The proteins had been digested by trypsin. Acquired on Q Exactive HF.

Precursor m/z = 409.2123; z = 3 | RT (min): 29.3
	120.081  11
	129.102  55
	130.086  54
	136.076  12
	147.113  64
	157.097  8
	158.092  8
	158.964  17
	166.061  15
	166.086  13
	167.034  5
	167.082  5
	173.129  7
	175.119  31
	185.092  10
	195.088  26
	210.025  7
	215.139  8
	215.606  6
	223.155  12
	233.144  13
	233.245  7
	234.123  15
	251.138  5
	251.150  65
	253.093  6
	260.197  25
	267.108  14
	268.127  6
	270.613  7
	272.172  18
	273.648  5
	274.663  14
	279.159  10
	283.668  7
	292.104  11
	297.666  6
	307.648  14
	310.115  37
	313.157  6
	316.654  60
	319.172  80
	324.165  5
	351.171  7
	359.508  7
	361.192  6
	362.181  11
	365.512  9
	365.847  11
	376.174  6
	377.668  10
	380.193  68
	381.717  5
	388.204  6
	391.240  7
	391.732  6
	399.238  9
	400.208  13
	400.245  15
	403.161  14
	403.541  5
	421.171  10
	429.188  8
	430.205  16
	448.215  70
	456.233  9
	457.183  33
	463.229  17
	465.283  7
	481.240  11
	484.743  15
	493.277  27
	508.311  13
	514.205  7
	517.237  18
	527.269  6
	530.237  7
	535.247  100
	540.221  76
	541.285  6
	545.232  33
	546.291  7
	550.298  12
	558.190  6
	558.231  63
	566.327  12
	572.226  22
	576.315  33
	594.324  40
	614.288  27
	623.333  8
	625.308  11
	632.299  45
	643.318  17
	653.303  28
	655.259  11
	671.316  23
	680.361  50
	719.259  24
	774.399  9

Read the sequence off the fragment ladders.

Precursor at m/z 409.2123 and 3+, hence neutral mass 1224.615 Da.

y series, reading in from the C-terminus, initial value water plus a proton (19.018):
y1 175.119: +156.101 = R
y3 319.172: +144.053 = perhaps G + S (order unknown)
y4 448.215: +129.043 = E
y5 535.247: +87.032 = S
y6 632.299: +97.052 = P
Difference between MH+ and the last y ion: 593.32 = residues not identified by this step

b series, read from the N-terminus, starting from a proton (1.007):
b2 251.150: +250.143 = perhaps H + L/I (order unknown)
b3 380.193: +129.043 = E
b4 493.277: +113.084 = L/I
b5 594.324: +101.047 = T

So far the sequence reads <gap 250.143>ELTPSE<gap 144.053>R, with masses in place of the unread parts. Any L could be I.

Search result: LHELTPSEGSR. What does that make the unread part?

LH accounts for the 250.143 gap (calc. 250.143).
GS accounts for the 144.053 gap (calc. 144.053).
Whole peptide: calculated 1224.610 Da, measured 1224.615.

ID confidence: 0.99
Explained peaks: {"158.092": "y1-NH3", "175.119": "y1", "215.606": "y4-H2O^2", "223.155": "a2", "251.150": "b2", "268.127": "y5^2", "297.666": "b5^2", "307.648": "y6-H2O^2", "316.654": "y6^2", "319.172": "y3", "362.181": "b3-H2O", "380.193": "b3", "430.205": "y4-H2O", "448.215": "y4", "465.283": "a4", "481.240": "int. HELT", "493.277": "b4", "517.237": "y5-H2O", "535.247": "y5", "566.327": "a5", "576.315": "b5-H2O", "594.324": "b5", "614.288": "y6-H2O", "632.299": "y6"}